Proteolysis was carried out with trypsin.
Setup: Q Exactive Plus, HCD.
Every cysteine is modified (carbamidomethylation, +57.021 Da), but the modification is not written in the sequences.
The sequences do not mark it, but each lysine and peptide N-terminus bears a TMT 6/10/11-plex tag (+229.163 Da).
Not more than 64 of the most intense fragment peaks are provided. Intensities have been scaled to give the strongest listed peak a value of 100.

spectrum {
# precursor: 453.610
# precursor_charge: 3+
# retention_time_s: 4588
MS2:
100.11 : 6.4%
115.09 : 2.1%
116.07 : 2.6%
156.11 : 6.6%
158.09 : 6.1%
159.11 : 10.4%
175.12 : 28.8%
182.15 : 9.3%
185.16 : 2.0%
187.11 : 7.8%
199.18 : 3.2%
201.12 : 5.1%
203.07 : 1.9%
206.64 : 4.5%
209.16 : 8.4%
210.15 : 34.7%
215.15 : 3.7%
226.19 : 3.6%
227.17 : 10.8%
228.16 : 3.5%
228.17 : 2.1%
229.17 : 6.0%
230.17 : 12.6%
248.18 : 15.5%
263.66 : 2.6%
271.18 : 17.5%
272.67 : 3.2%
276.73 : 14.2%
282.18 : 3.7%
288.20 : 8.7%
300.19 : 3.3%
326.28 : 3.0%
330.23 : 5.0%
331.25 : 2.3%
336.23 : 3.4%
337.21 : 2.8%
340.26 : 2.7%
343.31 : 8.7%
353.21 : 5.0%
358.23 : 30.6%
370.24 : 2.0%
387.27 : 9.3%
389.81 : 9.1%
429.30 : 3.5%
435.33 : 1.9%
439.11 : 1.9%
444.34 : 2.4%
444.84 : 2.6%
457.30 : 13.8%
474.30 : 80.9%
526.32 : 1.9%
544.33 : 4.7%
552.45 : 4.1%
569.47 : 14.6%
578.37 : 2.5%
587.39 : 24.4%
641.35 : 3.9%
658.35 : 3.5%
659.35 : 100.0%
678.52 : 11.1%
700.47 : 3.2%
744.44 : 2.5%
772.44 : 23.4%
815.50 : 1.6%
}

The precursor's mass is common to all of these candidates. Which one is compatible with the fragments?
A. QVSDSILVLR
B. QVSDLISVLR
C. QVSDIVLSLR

The peptide is QVSDLISVLR (B). The b and y ion matches total 9 for A, 12 for B and 10 for C.

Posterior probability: 99%
Identified fragments: [(158.09, "y1-NH3"), (159.11, "internal-VS-CO"), (175.12, "y1"), (187.11, "internal-VS"), (199.18, "internal-LI-CO"), (201.12, "internal-IS"), (203.07, "internal-SD"), (227.17, "internal-LI"), (230.17, "whole tag"), (271.18, "y2-NH3"), (282.18, "internal-ISV-H2O"), (288.20, "y2"), (300.19, "internal-ISV"), (330.23, "a1"), (358.23, "b1"), (370.24, "y3-NH3"), (387.27, "y3"), (429.30, "a2"), (457.30, "b2"), (474.30, "y4"), (526.32, "b3-H2O"), (544.33, "b3"), (587.39, "y5"), (641.35, "b4-H2O"), (659.35, "b4"), (700.47, "y6"), (744.44, "a5"), (772.44, "b5"), (815.50, "y7")]